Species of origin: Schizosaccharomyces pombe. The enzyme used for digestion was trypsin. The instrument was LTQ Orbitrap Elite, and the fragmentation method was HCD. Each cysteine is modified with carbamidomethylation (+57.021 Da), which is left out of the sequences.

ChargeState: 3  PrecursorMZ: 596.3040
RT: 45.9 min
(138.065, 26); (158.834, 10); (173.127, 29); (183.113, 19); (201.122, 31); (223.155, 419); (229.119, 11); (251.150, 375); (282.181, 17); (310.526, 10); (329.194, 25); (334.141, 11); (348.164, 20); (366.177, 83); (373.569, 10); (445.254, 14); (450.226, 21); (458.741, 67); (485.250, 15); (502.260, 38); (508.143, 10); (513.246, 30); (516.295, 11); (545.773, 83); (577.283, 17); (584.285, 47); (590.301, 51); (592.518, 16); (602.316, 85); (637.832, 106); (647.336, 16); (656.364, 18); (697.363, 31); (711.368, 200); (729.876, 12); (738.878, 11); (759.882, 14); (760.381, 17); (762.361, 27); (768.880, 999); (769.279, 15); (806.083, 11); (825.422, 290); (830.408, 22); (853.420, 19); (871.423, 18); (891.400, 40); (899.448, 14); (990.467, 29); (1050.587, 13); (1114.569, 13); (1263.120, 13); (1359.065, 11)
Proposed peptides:
* HIDFALSSPYGGGRPGR (confidence 99%)
Formula: C79H119N25O23; Monoisotopic mass: 1785.8911 Da; Explained intensity: 89%; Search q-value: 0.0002; Measured neutral mass: 1785.890 Da; Stretches of unproven order: P9-Y10, G11-R14, P15-R17
Assigned peaks:
329.19  y3
656.36  y7
458.74  y9(2+)
502.26  y10(2+)
545.77  y11(2+)
602.32  y12(2+)
637.83  y13(2+)
711.37  y14(2+)
768.88  y15(2+)
825.42  y16(2+)
251.15  b2
366.18  b3
513.25  b4
584.29  b5
697.36  b6
871.42  b8
899.45  y9-17
450.23  y9-17(2+)
759.88  y15-18(2+)
348.16  b3-18
853.42  b8-18
223.16  a2
485.25  a4
590.30  parent-18(3+)
173.13  int. LS-28
183.11  int. LS-18
201.12  int. LS
229.12  int. ID
334.14  int. DFA
760.38  y15-18(2+) iso1